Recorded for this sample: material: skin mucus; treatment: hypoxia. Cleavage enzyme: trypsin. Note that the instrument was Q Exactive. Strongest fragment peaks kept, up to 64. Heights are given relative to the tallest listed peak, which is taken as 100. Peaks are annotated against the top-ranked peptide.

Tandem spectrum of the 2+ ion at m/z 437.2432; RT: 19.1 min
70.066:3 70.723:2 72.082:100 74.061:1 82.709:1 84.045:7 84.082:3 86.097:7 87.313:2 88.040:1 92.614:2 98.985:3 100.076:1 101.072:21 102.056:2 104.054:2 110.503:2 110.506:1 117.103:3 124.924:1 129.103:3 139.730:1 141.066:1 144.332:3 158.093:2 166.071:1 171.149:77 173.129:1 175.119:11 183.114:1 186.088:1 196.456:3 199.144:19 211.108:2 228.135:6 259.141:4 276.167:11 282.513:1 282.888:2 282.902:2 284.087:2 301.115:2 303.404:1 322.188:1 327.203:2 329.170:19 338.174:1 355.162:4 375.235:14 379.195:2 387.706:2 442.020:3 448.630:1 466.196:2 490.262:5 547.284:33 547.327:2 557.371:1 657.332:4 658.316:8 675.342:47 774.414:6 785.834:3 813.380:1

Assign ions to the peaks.
72.08	imm. V
171.15	a2
675.34	y6
547.28	y5
101.07	imm. Q
329.17	y6-H2O^2+
199.14	b2
375.24	y3
276.17	y2
175.12	y1
658.32	y6-NH3
84.05	imm. Q-NH3
774.41	y7
228.14	internal VQ
490.26	y4
657.33	y6-H2O
259.14	y2-NH3
379.20	y7-NH3^2+
158.09	y1-NH3
327.20	b3
387.71	y7^2+
301.12	internal QGD
338.17	y6^2+
88.04	imm. D
186.09	internal QG
74.06	imm. T

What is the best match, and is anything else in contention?
VVQGDVTR
Confidence: 99%